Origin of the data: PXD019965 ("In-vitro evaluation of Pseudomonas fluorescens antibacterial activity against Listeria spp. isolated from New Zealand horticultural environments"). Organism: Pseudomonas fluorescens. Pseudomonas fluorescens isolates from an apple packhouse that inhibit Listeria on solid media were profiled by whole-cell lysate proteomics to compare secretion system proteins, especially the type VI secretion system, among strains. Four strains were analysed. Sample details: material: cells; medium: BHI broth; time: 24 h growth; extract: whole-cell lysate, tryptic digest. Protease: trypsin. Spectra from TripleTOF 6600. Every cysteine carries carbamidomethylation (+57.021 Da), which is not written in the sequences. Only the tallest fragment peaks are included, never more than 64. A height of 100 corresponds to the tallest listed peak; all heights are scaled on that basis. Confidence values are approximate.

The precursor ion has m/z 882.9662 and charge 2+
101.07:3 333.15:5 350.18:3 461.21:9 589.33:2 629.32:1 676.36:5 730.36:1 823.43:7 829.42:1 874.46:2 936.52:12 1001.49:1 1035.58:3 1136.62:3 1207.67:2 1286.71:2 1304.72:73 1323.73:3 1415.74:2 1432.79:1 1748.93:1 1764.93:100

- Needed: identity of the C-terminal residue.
  K (lysine).

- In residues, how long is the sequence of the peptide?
  It contains 18 residues.

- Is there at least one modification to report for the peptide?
  Negative.

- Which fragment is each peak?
  Imm-Q	101.07
b3	333.15
b4	461.21
y7	589.33
b6	629.32
y8	676.36
b7	730.36
y9	823.43
b8	829.42
precursor-NH3++	874.46
y10	936.52
y11	1035.58
y12	1136.62
y13	1207.67
y14-H2O	1286.71
y14	1304.72
b14-H2O	1415.74
y15	1432.79
precursor	1764.93

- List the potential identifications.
  FGQQPATVLFSGLSGAGK 99%

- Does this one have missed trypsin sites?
  No missed cleavages.

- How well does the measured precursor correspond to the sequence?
  The computed m/z is 882.9676; the error is therefore -1.6 ppm.

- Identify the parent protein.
  Sulfate adenylyltransferase subunit 1 (cysNC, A0A5E6U635), residues 461 to 478 (shared; other genes: 5).

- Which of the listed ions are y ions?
  y7, y8, y9, y10, y11, y12, y13, y14 and y15.